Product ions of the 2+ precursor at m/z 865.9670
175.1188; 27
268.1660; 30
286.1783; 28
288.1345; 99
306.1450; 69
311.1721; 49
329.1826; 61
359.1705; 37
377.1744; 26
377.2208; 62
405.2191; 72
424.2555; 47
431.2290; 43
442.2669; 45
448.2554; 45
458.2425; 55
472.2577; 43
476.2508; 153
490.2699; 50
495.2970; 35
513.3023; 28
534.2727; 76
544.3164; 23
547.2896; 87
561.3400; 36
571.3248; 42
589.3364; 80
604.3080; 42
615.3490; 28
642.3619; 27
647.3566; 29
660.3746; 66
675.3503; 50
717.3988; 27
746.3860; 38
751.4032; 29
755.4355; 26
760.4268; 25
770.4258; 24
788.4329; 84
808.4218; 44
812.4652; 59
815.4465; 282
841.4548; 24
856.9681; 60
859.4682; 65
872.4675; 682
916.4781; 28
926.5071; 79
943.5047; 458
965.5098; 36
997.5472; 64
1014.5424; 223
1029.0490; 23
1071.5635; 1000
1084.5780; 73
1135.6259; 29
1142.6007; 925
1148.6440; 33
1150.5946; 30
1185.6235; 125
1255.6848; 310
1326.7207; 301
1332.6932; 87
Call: FSAVAIAGAAGPAIEMVR
Match confidence: 99%
Not ruled out: n/a
Elemental formula: C77H127N21O22S
Precursor error: +0.5 ppm
Intensity explained: 74%
Bonds covered: 11 of 17
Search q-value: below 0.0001
Protein: Proteasome subunit beta (prcB, A0A0D8FX72)
Protein positions: 86-103
Species: Ferrimicrobium acidiphilum
Ion assignments: 1071.5635 -> y11, 1142.6007 -> y12, 872.4675 -> y8, 943.5047 -> y9, 1255.6848 -> y13, 815.4465 -> y7, 1014.5424 -> y10, 476.2508 -> b5, 288.1345 -> b3-H2O, 788.4329 -> b9, 589.3364 -> b6, 534.2727 -> y4, 1084.5780 -> b13, 306.1450 -> b3, 660.3746 -> b7, 859.4682 -> b10, 329.1826 -> int(SAVA), 856.9681 -> p-H2O++, 458.2425 -> b5-H2O, 448.2554 -> a5, 472.2577 -> y9++, 571.3248 -> b6-H2O, 561.3400 -> a6, 647.3566 -> y5, 642.3619 -> b7-H2O, 175.1188 -> y1, 717.3988 -> b8, 841.4548 -> b10-H2O, 770.4258 -> b9-H2O

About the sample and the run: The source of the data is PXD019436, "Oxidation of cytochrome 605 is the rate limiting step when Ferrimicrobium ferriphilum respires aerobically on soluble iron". Taxonomy: Ferrimicrobium acidiphilum DSM 19497. Experimental condition: strain: DSM 19497; material: cells. The proteins had been digested by trypsin. The peptide ions were fragmented by HCD; the mass spectrometer was Orbitrap Fusion.